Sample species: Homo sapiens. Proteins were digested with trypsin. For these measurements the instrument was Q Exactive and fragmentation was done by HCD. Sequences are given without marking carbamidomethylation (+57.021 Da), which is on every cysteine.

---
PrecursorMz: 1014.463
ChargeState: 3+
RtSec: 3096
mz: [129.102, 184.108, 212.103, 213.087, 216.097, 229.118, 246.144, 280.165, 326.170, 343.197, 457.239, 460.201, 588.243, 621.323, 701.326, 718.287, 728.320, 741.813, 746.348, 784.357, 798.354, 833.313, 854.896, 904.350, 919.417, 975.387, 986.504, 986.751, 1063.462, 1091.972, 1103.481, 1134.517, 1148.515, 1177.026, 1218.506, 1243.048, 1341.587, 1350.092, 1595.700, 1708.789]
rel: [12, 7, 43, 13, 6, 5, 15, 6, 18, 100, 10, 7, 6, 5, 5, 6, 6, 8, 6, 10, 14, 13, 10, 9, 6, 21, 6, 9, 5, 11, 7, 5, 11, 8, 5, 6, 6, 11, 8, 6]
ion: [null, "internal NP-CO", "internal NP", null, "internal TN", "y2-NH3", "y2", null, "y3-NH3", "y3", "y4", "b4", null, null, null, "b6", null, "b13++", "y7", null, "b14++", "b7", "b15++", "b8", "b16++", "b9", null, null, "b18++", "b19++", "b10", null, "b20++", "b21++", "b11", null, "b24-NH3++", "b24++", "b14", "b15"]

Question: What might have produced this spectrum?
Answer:
#1 KSEDEEDAAKDTYIIECQGIGMTNPNL - 99%

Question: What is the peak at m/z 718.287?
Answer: The ion b6 accounts for m/z 718.287: the first 6 residues (KSEDEE), charge 1+.

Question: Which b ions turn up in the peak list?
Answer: b4, b6, b7, b8, b9, b10, b11, b13, b14, b15, b16, b18, b19, b20, b21 and b24.

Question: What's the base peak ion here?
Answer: m/z 343.197 represents y3, namely the last 3 residues (PNL), charge 1+.